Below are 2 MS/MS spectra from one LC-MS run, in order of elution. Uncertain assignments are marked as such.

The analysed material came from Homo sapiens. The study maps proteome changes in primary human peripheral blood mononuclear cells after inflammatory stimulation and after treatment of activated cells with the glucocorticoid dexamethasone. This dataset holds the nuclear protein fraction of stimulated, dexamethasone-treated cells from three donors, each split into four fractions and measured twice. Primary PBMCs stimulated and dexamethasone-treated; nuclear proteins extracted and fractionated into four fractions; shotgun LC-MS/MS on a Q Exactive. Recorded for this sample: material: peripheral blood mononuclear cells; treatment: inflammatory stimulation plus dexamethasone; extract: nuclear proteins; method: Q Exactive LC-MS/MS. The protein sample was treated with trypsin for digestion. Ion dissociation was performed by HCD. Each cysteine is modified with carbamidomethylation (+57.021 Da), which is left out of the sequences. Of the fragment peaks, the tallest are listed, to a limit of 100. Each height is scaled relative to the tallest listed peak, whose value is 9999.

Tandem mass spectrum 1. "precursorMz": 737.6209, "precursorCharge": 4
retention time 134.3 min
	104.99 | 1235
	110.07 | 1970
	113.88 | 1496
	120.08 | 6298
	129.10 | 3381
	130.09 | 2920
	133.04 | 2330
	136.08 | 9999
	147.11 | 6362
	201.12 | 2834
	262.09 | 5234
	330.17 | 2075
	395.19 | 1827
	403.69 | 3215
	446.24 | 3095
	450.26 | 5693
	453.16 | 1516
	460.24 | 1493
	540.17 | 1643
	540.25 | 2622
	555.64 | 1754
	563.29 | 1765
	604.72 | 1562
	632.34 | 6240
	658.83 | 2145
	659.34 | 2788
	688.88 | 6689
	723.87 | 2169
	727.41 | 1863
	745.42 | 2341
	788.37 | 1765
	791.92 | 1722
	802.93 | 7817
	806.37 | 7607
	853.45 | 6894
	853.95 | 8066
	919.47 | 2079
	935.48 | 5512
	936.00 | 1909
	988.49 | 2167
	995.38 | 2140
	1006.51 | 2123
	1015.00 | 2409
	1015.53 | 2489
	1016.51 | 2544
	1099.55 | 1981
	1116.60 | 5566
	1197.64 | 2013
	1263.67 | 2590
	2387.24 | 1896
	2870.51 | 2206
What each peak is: {"147.11": "y1", "1116.60": "y10", "1263.67": "y11", "632.34": "y11++", "688.88": "y12++", "745.42": "y13++", "802.93": "y14++", "853.45": "y15++", "1015.00": "y17++", "563.29": "b4", "806.37": "b6", "403.69": "b6++", "919.47": "b7", "460.24": "b7++", "540.25": "b8++", "129.10": "y1-H2O", "130.09": "y1-NH3", "1006.51": "y17-NH3++", "788.37": "b6-H2O", "330.17": "internal TDI", "120.08": "F immonium", "133.04": "C(cam) immonium", "136.08": "Y immonium", "853.95": "y15++ isotope"}
Proposed peptide: KRYDQDLCYTDILFTEQERGVGIK (prob. 0.90)
Calculated mass: 2946.4546 Da
Bonds covered: 11 of 23
Taxon: Homo sapiens
Order not fixed by the main ion series: K1-D4, Q5-D6, T15-I23

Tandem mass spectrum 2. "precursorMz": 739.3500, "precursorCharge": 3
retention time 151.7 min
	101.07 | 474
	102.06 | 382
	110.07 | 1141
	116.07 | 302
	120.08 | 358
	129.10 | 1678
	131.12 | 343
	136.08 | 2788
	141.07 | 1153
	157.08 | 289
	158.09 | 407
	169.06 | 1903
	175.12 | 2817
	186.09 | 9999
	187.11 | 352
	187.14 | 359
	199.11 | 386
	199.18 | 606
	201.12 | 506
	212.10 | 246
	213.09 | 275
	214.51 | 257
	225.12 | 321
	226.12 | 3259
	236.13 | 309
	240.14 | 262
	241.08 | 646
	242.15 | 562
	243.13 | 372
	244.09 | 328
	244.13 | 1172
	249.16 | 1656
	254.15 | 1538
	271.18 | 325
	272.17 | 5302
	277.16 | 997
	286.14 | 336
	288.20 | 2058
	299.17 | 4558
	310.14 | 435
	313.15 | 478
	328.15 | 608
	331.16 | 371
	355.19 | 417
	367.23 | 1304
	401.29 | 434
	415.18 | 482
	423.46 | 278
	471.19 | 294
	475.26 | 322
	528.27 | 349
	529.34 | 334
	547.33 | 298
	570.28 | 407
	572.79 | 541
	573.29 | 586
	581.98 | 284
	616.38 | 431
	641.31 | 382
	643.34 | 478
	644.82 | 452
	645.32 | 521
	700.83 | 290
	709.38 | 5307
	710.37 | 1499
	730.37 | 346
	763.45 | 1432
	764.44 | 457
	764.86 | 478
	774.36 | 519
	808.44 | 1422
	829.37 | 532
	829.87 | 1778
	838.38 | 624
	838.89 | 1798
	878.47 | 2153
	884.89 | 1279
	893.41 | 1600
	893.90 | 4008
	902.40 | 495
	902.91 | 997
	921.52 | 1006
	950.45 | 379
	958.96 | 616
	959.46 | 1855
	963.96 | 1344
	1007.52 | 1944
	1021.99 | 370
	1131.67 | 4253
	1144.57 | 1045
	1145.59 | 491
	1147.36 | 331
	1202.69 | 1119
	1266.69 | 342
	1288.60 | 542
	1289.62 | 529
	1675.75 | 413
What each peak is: {"175.12": "y1", "288.20": "y2", "401.29": "y3", "529.34": "y4", "616.38": "y5", "763.45": "y6", "878.47": "y7", "1007.52": "y8", "1144.57": "y9", "572.79": "y9++", "644.82": "y11++", "1675.75": "y14", "838.38": "y14++", "902.91": "y15++", "959.46": "y16++", "186.09": "b2", "299.17": "b3", "700.83": "y12-NH3++", "764.86": "y13-H2O++", "829.37": "y14-H2O++", "829.87": "y14-NH3++", "893.90": "y15-H2O++", "950.45": "y16-H2O++", "169.06": "b2-NH3", "158.09": "a2", "271.18": "a3", "242.15": "internal QL", "243.13": "internal LQ(deam)", "101.07": "Q immonium", "102.06": "E immonium", "110.07": "H immonium", "120.08": "F immonium", "573.29": "y9++ isotope", "645.32": "y11++ isotope"}
Proposed peptide: ANLLQ(deam)EEEGSHEDFSQLLR (prob. 0.80) or ANLLQEEEGSHEDFSQLLR via the M+1 peak (prob. 0.10)
Taxon: Homo sapiens